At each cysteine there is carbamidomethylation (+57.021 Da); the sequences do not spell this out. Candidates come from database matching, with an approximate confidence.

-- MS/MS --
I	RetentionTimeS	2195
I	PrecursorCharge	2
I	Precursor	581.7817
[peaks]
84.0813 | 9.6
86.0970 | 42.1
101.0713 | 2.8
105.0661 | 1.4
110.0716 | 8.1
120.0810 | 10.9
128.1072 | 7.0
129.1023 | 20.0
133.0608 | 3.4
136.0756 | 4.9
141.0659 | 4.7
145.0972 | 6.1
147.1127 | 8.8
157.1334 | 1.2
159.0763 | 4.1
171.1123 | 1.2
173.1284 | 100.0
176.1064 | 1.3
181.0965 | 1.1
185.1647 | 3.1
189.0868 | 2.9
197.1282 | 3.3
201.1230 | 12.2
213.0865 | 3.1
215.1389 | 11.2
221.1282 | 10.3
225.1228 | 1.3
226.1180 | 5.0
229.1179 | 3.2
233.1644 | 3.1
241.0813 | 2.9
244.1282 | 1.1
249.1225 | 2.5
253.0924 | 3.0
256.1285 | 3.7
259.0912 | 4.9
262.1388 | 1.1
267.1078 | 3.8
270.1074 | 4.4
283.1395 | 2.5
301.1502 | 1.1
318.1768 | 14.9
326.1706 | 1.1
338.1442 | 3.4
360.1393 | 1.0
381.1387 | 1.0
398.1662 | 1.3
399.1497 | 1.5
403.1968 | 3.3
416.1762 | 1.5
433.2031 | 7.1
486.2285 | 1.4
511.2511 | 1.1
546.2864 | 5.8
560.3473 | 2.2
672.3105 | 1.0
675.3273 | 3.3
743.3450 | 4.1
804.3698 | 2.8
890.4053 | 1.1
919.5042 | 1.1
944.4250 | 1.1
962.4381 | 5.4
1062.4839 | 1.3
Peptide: SIGTEELDGNK
Certainty: confident
Other contenders: none
Modified residues: none
Chemical formula: C47H79N13O21
Calculated monoisotopic mass: 1161.5513 Da
Intensity explained: 65%
Cleavages seen: 7 of 10
Protein's organism: Saccharomyces cerevisiae
Residues the ladder does not order: S1-I2, G3-T4, G9-N10
Annotation: 173.13 a2 | 86.10 immonium L/I | 129.10 y1-18 | 318.18 y3 | 201.12 b2 | 84.08 immonium K-17 | 147.11 y1 | 433.20 y4 | 546.29 y5 | 962.44 y9 | 259.09 int. EE | 141.07 int. GT-18 | 159.08 int. GT | 675.33 y6 | 229.12 int. LD | 241.08 int. EE-18 | 804.37 y7 | 416.18 y4-17 | 171.11 int. IG | 944.43 y9-18 | 244.13 y2-17 | 301.15 y3-17 | 360.14 int. TEE

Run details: The sample is from Saccharomyces cerevisiae. Baker's yeast strains (wild type, RPN4 deletion, and reduced-proteasome PRE1 promoter mutant) were exposed briefly to ethanol. The proteomes were compared to see how the ubiquitin-proteasome system and Rpn4 shape the ethanol stress response. Experimental condition: medium: YPD. Peptides were generated by digestion with trypsin. Measurements were performed with Q Exactive HF as the instrument.